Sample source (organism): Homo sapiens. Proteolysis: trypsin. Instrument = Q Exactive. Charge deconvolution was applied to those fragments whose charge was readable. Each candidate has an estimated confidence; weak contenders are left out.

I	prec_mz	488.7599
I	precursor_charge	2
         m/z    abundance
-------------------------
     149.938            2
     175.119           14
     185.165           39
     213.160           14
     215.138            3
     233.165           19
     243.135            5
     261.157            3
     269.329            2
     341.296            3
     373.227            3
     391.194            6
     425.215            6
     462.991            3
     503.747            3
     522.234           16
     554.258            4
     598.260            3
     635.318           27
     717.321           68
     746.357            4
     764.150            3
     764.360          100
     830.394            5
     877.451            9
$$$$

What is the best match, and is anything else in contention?
VIEIMTDR (confidence 99%)

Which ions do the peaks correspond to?
m/z 175.119: y_1+
m/z 185.165: a_2+
m/z 213.160: b_2+
m/z 215.138: internal IE-CO
m/z 243.135: internal IE
m/z 391.194: y_3+
m/z 522.234: y_4+
m/z 635.318: y_5+
m/z 746.357: y_6-H2O+
m/z 764.360: y_6+
m/z 877.451: y_7+

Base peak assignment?
m/z 764.360 is y_6+: the last 6 residues (EIMTDR), charge 1+.